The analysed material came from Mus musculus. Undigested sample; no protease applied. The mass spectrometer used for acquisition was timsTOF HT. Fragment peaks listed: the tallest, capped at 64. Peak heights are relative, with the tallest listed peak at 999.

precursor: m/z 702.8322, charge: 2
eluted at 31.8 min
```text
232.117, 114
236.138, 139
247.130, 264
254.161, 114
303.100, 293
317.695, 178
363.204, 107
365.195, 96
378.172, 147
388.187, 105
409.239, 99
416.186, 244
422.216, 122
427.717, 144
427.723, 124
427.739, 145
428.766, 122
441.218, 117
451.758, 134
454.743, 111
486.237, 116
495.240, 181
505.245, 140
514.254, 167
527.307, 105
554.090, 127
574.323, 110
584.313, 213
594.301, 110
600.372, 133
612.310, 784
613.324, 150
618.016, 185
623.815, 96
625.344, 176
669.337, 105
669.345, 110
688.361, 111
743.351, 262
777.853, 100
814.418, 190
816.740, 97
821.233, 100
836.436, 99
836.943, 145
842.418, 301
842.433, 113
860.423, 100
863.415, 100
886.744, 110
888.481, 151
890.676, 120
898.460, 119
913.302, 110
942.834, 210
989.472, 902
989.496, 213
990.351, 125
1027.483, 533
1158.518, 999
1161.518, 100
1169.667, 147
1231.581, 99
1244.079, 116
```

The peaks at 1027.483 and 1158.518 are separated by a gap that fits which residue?
The spacing comes out at 131.035. That corresponds to methionine (M), residue mass 131.040.

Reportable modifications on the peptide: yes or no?
Yes. Modification(s): acetylation on the N-terminus.

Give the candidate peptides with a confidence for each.
(+42.01)-MEIPRQTEMVE
Posterior probability: 0.99
Lower-ranked matches: n/a

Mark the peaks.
{"b9": 1158.518, "y8": 989.472, "PRQTE internal": 612.310, "b8": 1027.483, "b2": 303.100, "y2": 247.130, "PRQTEM internal": 743.351, "b3": 416.186, "y8^2": 495.240, "b8^2": 514.254, "y3": 378.172, "b8-18^2": 505.245, "b7": 898.460, "b7-17^2": 441.218, "y8-18^2": 486.237, "a3": 388.187, "b5": 669.337, "y10": 1231.581}